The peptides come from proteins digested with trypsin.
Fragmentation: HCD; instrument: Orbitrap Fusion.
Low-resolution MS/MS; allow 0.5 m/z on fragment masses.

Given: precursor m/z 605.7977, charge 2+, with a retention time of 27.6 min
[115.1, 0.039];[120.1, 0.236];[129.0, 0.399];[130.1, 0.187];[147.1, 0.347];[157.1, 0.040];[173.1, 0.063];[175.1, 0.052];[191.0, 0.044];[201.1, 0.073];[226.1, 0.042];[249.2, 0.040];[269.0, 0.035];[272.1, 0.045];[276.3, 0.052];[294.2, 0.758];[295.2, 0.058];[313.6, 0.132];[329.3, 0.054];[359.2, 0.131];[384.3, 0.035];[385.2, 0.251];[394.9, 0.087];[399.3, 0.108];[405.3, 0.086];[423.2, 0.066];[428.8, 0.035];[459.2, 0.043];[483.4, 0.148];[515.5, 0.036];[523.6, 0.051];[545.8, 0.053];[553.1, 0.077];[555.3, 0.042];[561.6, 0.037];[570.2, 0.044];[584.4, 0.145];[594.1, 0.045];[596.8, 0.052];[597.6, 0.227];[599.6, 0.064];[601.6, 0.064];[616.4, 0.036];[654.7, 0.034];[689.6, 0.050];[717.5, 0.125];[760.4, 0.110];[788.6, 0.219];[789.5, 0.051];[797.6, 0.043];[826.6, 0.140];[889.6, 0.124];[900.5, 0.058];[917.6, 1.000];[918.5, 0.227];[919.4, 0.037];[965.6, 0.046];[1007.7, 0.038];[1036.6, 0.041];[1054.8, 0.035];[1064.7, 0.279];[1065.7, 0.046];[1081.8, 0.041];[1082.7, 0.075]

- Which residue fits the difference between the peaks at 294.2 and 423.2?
  The interval measures 129.0 and matches glutamate (E), residue mass 129.0.

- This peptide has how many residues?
  Peptide length = 10 residues.

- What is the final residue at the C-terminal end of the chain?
  Residue: lysine (K).

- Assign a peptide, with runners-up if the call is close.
  RIDTC[+57.0215]AAEFK
Match confidence: secure

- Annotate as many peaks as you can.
  120.1 is imm. F, 129.0 is a1 or y1-18, 147.1 is y1, 276.3 is y2-18, 294.2 is y2, 359.2 is b6^2, 385.2 is b3, 394.9 is b7^2, 423.2 is y3, 717.5 is b6, 760.4 is a7, 788.6 is b7, 789.5 is b7 M+1, 826.6 is y7, 889.6 is a8, 900.5 is b8-17, 917.6 is b8, 918.5 is b8 M+1, 1054.8 is y9, 1064.7 is b9, 1065.7 is b9 M+1

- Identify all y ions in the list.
  y1, y2, y3, y7 and y9.

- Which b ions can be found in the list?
  b3, b6, b7, b8 and b9.

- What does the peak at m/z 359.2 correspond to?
  The signal at m/z 359.2 corresponds to b6^2, namely the first 6 residues (RIDTCA), charge 2+.

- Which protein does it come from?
  Carbamoyl phosphate synthase large chain (carB, A0AAX3WIG1), residues 583 to 592; it is shared, with other genes numbering 1.